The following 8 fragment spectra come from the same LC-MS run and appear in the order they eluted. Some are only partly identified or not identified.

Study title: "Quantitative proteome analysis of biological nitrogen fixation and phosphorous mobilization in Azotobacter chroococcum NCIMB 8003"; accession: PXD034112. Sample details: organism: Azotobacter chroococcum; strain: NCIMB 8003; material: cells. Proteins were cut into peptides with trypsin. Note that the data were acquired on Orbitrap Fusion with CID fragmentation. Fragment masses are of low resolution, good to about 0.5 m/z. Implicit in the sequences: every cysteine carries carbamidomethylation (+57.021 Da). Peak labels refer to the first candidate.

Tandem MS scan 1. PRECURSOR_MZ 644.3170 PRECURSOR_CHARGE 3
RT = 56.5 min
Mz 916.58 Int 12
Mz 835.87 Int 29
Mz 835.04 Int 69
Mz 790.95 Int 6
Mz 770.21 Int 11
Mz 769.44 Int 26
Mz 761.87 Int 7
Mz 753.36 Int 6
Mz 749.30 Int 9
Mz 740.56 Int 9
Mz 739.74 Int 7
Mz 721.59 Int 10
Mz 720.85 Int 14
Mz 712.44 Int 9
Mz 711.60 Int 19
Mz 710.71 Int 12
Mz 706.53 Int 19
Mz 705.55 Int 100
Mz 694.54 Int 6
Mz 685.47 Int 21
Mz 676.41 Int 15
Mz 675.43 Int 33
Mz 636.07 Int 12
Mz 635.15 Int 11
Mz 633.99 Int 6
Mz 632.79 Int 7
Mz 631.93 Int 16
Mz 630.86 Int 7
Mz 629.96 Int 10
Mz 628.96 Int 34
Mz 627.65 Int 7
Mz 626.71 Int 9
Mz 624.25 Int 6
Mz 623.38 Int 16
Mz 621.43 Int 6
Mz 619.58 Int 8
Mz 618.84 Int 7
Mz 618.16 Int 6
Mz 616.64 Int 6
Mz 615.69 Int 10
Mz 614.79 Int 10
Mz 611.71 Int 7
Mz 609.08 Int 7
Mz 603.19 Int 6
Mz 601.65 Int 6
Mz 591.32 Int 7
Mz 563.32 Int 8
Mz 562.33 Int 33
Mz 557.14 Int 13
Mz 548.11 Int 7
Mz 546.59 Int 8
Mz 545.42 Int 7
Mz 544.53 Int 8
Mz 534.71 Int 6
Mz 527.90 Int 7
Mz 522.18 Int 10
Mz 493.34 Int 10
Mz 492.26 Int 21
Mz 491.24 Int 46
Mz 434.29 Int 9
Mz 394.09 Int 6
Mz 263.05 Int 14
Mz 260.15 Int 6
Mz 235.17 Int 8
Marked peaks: {"434.29": "y4", "491.24": "y5", "562.33": "y6", "675.43": "y7", "621.43": "y13^2+", "705.55": "y15^2+", "769.44": "y16^2+", "835.04": "y17^2+", "916.58": "y18^2+", "263.05": "b2", "394.09": "b3", "522.18": "b4", "628.96": "b12^2+", "685.47": "b13^2+", "720.85": "b14^2+", "740.56": "b15-H2O^2+", "235.17": "a2", "749.30": "b15^2+ or a7", "492.26": "y5 M+1", "676.41": "y7 M+1"}
Peptide call: VYMQPASEGTGIIAGGAMR with a sodium ion in place of a proton (+21.982 Da) (unlocalised), probability 90%

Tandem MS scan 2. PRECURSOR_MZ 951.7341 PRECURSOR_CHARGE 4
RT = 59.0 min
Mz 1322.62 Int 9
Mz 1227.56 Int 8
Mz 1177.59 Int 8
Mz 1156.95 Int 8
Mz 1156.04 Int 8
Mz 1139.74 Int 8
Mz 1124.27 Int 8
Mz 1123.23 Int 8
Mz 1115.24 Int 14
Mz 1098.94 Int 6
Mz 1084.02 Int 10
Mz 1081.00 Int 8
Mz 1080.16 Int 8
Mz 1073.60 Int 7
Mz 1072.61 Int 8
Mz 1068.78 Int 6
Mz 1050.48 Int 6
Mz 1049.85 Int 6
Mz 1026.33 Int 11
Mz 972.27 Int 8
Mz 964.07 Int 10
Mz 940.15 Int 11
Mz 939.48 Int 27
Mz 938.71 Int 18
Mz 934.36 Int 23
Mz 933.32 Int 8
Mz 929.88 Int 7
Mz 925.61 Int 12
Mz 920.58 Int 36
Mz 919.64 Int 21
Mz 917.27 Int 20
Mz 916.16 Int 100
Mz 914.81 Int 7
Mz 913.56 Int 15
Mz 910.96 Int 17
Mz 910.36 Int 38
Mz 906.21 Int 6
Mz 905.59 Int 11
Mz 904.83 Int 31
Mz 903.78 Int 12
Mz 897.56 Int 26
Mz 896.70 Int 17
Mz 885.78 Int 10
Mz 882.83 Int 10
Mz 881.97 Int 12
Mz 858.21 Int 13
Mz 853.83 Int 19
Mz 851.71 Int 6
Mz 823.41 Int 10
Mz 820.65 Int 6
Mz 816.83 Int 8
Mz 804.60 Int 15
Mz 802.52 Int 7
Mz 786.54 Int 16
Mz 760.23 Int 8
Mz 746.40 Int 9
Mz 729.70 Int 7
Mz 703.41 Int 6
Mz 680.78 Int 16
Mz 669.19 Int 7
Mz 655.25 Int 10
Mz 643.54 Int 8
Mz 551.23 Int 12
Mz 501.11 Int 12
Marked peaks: {"1227.56": "y12", "964.07": "y19^2+", "1156.04": "y23^2+", "910.96": "y28^3+", "1072.61": "b10", "746.40": "b15^2+", "938.71": "b19^2+", "904.83": "y28-H2O^3+", "680.78": "y20^3+ or b14^2+", "881.97": "b18^2+ or y27^3+"}
Peptide call: LLATRPHGLISGSGMDVGLPDGQMGNSEVGHMNLGAGR picked at isotope +2, probability 70%; or LLATRPHGLISGSGMDVGLPDGQMGNSEVGHMN[Deamidated]LGAGR picked at isotope +1, probability 15%
A deamidated peptide is hard to tell from a heavier isotope of the unmodified one.

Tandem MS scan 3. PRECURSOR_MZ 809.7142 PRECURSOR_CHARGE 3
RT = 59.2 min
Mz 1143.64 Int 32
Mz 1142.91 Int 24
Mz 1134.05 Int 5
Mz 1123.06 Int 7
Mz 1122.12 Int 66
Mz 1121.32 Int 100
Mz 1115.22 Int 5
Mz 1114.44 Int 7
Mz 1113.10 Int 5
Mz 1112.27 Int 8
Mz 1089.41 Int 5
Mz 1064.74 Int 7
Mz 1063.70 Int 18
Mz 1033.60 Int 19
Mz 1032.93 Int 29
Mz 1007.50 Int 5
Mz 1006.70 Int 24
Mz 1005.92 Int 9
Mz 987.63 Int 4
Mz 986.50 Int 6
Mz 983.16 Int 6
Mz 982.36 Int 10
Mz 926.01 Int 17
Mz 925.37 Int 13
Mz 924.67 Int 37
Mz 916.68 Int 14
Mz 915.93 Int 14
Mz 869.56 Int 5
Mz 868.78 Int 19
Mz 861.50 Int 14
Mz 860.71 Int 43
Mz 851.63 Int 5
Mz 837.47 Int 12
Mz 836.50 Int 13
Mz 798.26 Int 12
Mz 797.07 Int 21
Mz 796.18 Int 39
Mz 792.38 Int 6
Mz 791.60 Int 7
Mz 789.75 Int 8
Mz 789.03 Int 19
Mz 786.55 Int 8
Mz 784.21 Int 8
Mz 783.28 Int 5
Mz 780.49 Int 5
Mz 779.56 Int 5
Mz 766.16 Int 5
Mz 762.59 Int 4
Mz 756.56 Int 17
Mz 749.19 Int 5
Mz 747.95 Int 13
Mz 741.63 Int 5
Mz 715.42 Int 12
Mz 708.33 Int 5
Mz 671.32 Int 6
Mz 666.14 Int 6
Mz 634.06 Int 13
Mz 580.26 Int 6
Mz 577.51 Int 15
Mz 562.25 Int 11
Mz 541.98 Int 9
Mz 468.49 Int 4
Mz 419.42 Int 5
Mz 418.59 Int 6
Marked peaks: {"836.50": "y8", "541.98": "y10^2+", "577.51": "y11^2+", "634.06": "y12^2+", "715.42": "y13^2+", "924.67": "y16^2+", "1005.92": "y17^2+", "1063.70": "y18^2+", "1121.32": "y19^2+", "747.95": "y19^3+", "580.26": "b5", "786.55": "y14-H2O^2+", "562.25": "b5-H2O", "1032.93": "b18-H2O^2+"}
Peptide call: SVDDYQ[Deamidated]ECYLAM[Oxidation]VPSHAVVAR, probability 30%

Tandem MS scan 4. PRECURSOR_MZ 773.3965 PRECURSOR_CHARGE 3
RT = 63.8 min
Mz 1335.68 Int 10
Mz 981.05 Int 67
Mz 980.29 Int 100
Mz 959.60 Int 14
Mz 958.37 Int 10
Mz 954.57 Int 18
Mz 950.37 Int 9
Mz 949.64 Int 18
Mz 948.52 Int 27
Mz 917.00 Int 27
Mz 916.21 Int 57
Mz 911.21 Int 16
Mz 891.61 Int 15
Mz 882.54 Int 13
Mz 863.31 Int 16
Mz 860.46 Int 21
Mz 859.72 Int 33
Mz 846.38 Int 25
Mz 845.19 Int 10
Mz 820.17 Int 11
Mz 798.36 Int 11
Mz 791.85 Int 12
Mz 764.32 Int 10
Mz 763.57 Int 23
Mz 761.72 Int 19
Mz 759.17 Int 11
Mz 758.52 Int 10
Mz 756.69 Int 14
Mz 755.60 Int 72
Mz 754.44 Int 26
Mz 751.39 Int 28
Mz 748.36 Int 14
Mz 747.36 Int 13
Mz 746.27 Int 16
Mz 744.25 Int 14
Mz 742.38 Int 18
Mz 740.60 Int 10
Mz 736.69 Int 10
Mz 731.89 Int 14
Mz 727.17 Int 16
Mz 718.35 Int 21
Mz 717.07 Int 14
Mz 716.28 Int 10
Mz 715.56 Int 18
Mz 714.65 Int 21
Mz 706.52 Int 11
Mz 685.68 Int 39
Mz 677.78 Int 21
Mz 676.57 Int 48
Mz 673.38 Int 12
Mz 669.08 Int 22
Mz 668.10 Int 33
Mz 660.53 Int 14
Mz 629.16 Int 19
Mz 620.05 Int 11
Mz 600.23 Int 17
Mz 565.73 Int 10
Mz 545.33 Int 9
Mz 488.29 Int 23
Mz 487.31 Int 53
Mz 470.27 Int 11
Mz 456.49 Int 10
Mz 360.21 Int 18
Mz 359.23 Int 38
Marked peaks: {"359.23": "y3", "487.31": "y4", "600.23": "y5", "763.57": "y6", "891.61": "y7", "948.52": "y8", "761.72": "y13^2+", "882.54": "y15^2+", "456.49": "b7^2+", "629.16": "b10^2+", "685.68": "b11^2+", "859.72": "b14^2+", "916.21": "b15^2+", "980.29": "b16^2+", "620.05": "b10-H2O^2+", "676.57": "b11-H2O^2+", "488.29": "y4 M+1", "949.64": "y8 M+1"}
Peptide call: MREHEIDMLTLGQYLQPSR picked at isotope +1, probability 99%
Monoisotopic mass: 2316.1355 Da

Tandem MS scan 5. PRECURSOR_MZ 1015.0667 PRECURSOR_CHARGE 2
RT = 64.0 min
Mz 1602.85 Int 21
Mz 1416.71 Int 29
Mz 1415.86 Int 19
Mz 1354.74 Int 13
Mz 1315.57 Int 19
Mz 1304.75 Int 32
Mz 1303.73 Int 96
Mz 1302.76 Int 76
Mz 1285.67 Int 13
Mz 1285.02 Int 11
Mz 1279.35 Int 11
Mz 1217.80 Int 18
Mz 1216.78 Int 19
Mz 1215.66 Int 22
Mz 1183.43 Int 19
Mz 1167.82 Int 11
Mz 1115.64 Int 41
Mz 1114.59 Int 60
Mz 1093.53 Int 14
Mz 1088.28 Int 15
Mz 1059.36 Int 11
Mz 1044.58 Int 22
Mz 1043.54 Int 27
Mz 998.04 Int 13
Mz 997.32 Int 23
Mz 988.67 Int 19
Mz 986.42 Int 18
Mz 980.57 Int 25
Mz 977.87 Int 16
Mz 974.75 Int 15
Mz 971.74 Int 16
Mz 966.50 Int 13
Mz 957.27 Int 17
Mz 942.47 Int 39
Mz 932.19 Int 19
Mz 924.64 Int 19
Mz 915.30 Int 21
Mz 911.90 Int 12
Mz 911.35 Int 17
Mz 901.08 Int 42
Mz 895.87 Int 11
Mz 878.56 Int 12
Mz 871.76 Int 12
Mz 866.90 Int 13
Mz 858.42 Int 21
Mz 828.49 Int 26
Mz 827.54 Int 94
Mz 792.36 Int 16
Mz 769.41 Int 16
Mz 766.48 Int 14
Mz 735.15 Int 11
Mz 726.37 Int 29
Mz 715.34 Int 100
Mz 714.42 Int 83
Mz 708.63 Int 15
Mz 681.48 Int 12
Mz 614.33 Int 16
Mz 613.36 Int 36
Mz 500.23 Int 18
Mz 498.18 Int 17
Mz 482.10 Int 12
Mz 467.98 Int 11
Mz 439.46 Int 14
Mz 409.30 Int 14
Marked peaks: {"714.42": "y7", "827.54": "y8", "942.47": "y9", "1043.54": "y10", "1114.59": "y11", "1215.66": "y12", "1302.76": "y13", "1415.86": "y14", "708.63": "y14^2+", "613.36": "b6", "726.37": "b7", "1285.67": "y13-NH3", "409.30": "b4-H2O", "614.33": "b6 M+1", "828.49": "y8 M+1", "1044.58": "y10 M+1", "1115.64": "y11 M+1", "1216.78": "y12 M+1"}
Peptide call: AELIDAISTATDLPKATAAR picked at isotope +1, probability 90%
Monoisotopic mass: 2027.0899 Da

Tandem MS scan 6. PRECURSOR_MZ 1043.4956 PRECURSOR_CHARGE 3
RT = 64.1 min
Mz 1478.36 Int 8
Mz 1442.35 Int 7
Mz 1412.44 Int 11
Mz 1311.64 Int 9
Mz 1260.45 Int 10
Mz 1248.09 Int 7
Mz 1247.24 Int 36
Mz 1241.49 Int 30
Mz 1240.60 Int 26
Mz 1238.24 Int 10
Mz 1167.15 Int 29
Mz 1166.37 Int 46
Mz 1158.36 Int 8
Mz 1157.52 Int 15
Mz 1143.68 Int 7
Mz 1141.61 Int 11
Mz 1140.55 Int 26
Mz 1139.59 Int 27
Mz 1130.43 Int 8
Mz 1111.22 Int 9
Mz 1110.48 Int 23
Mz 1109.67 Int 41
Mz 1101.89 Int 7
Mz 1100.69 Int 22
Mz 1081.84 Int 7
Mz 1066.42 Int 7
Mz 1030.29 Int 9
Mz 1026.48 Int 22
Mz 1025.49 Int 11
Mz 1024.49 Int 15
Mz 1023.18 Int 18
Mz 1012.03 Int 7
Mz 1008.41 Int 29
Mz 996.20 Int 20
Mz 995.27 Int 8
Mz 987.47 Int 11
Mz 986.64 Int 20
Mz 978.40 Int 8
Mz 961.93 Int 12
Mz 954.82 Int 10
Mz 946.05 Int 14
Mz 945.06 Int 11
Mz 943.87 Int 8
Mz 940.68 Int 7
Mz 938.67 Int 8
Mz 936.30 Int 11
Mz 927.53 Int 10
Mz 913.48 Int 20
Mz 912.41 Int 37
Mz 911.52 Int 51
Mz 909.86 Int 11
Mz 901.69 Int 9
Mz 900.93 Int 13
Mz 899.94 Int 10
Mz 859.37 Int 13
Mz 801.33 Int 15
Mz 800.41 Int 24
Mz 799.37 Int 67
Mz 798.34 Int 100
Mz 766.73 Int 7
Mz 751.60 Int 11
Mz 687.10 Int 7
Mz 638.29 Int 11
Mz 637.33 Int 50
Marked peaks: nothing assigned
Peptide call: no confident match

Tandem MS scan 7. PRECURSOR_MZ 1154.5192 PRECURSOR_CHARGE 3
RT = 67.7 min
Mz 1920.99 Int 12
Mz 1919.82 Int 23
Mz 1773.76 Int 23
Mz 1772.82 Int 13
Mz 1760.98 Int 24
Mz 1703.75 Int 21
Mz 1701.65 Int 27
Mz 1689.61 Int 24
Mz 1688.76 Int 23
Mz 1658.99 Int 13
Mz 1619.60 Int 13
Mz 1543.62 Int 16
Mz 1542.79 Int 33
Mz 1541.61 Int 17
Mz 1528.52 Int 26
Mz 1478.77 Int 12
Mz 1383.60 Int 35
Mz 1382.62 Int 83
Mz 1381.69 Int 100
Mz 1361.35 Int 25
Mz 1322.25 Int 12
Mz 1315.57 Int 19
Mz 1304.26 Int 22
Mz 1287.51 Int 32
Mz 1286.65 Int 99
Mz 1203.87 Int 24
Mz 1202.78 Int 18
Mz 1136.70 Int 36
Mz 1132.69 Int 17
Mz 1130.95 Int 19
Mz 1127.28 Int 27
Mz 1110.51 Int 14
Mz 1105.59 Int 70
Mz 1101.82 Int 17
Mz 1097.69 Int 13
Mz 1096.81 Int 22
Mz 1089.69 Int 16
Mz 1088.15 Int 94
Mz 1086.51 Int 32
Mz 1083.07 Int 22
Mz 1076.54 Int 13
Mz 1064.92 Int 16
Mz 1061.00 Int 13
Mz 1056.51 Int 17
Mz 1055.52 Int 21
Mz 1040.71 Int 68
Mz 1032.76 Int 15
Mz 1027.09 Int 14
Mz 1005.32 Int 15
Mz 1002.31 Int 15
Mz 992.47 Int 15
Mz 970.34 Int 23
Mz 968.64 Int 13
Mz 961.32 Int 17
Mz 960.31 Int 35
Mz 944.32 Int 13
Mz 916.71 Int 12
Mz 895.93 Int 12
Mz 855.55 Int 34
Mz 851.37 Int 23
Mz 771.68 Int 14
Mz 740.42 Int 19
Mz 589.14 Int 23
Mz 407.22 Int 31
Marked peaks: {"407.22": "y3", "740.42": "y6", "855.55": "y7", "968.64": "y8", "1055.52": "y9", "1381.69": "y12", "1541.61": "y13", "1701.65": "y14", "851.37": "y14^2+", "1772.82": "y15", "1919.82": "y16", "960.31": "y16^2+", "1088.15": "y19^2+", "1315.57": "y23^2+", "1542.79": "b14", "1760.98": "b16", "1040.71": "b18^2+", "1089.69": "b19^2+", "1203.87": "b21^2+", "1304.26": "b23^2+", "1478.77": "b26^2+", "1528.52": "b27^2+", "1136.70": "y20-H2O^2+", "771.68": "y13^2+ or b14^2+", "1382.62": "y12 M+1", "1543.62": "b14 M+1"}
Peptide call: SEQQN[Deamidated]DELKVDPASFACCPDNSIDYAVMEK, probability 40%; or SEQQNDELKVDPASFACCPDNSIDYAVMEK picked at isotope +1, probability 30%; or SEQ[Deamidated]QNDELKVDPASFACCPDNSIDYAVMEK, probability 10%; or SEQQ[Deamidated]NDELKVDPASFACCPDNSIDYAVMEK, probability 10%
A deamidated peptide is hard to tell from a heavier isotope of the unmodified one.

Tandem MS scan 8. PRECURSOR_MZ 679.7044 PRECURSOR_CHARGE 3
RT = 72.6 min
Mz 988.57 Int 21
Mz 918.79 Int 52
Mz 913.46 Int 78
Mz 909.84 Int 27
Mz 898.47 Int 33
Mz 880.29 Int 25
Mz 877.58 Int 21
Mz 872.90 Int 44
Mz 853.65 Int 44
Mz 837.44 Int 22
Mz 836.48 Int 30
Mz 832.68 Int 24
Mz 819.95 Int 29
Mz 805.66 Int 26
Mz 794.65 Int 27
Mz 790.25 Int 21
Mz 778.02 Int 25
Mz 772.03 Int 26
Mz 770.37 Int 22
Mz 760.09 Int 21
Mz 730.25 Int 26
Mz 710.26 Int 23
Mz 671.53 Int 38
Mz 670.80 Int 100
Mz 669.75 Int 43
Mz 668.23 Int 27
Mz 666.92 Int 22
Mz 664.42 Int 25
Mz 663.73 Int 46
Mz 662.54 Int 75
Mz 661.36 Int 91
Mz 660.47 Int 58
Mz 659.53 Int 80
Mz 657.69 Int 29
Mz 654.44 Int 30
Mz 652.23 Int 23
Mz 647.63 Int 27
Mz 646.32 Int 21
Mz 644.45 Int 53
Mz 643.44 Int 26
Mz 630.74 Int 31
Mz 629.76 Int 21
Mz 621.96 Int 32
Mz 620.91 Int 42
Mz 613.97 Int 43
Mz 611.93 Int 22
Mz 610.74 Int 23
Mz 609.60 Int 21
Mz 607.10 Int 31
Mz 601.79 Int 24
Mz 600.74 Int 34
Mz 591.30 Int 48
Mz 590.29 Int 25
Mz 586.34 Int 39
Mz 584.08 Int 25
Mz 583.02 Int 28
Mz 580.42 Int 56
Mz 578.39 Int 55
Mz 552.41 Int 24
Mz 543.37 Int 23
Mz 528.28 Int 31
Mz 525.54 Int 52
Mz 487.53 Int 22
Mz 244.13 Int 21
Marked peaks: {"836.48": "y8", "580.42": "y11^2+", "630.74": "y12^2+", "730.25": "y14^2+", "918.79": "y17^2+", "578.39": "b5", "877.58": "b8", "600.74": "b11^2+", "244.13": "y2-NH3"}
Peptide call: TVETFTPTPLLFTQGAANK picked at isotope +1, probability 30%